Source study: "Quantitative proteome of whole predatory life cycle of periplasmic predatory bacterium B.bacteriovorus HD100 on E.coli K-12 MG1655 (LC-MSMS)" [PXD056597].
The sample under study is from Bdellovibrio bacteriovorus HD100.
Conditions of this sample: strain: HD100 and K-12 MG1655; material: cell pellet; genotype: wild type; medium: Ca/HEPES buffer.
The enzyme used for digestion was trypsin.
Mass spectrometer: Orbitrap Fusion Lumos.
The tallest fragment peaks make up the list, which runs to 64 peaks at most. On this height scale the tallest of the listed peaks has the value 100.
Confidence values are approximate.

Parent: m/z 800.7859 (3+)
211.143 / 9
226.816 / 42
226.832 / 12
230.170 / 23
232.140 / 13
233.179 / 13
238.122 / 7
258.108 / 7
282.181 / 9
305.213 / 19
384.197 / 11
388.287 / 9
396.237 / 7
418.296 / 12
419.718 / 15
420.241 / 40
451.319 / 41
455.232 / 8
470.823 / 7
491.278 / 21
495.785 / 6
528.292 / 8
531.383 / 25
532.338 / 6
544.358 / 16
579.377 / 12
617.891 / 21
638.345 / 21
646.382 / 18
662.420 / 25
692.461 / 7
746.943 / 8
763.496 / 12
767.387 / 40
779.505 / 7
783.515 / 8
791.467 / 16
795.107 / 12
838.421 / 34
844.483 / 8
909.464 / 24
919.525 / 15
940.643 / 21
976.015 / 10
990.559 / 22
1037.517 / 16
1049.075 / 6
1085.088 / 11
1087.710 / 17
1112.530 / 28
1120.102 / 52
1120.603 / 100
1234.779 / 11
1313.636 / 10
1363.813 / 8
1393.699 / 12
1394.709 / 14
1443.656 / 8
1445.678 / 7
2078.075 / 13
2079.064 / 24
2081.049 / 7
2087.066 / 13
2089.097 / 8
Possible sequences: {"[TMTpro]-DAFEAAQEFFGK[TMTpro]K[TMTpro]": "very strong, 99%"}
Modified residues: a TMTpro tag on the N-terminus, a TMTpro tag on K12 and a TMTpro tag on K13
Elemental formula: C93[13C]21H173N19[15N]6O30
Precursor mass error: +2.2 ppm
Bond coverage: 11 of 12
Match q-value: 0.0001
Organism: Bdellovibrio bacteriovorus
Stretches of unproven order: G11-K12
Fragment ions: 305.213 -> cleaved tag, 420.241 -> b1, 451.319 -> y1, 470.823 -> y3(2+), 491.278 -> b2, 544.358 -> y4(2+), 617.891 -> y5(2+), 638.345 -> b3, 767.387 -> b4, 795.107 -> precursor-NH3(3+), 838.421 -> b5, 909.464 -> b6, 940.643 -> y3, 1037.517 -> b7, 1087.710 -> y4, 1234.779 -> y5, 1313.636 -> b9, 1363.813 -> y6, 1443.656 -> b10-NH3